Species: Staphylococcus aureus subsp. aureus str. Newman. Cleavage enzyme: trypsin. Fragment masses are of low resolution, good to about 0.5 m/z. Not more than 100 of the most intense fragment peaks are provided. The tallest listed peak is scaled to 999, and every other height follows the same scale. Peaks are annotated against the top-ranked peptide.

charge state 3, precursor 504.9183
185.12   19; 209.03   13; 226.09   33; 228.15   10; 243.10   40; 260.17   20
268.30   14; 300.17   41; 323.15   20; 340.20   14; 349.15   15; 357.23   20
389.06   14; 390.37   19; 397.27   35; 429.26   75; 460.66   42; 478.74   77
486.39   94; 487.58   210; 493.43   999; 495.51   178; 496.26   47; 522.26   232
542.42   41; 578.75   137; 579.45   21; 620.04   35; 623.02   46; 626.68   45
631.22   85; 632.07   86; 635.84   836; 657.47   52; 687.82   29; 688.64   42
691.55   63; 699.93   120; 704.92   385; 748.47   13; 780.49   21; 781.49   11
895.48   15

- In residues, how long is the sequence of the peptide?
  The peptide has 12 residues.

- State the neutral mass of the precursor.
  (m/z − 1.00728) × 3 = 1511.733 Da.

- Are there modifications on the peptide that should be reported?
  Yes, this peptide has a heavy SILAC label on K7 and a heavy SILAC label on R12.

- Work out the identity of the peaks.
  300.17 = y2 +DR[Label:13C(6)15N(4)]; 429.26 = y3 +E; 542.42 = y4 +L; 657.47 = y5 +D; 397.27 = y6²⁺ +K[Label:13C(6)15N(2)]; 478.74 = y7²⁺ +Y; 522.26 = y8²⁺ +S; 578.75 = y9²⁺ +I; 635.84 = y10²⁺ +N; 699.93 = y11²⁺ +Q; 243.10 = b2 +NQ; 486.39 = b8²⁺; 226.09 = b2-NH3

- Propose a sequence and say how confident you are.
  NQNISYK[Label:13C(6)15N(2)]DLEDR[Label:13C(6)15N(4)] (confidence 0.99)

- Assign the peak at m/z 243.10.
  Ion b2 is the peak at m/z 243.10: the first 2 residues (NQ), charge 1+.

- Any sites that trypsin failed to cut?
  No, none.

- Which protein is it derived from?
  65 kDa membrane protein (NWMN_1872, A6QIG2), residues 73 to 84.

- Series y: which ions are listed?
  y2, y3, y4, y5, y6, y7, y8, y9, y10 and y11.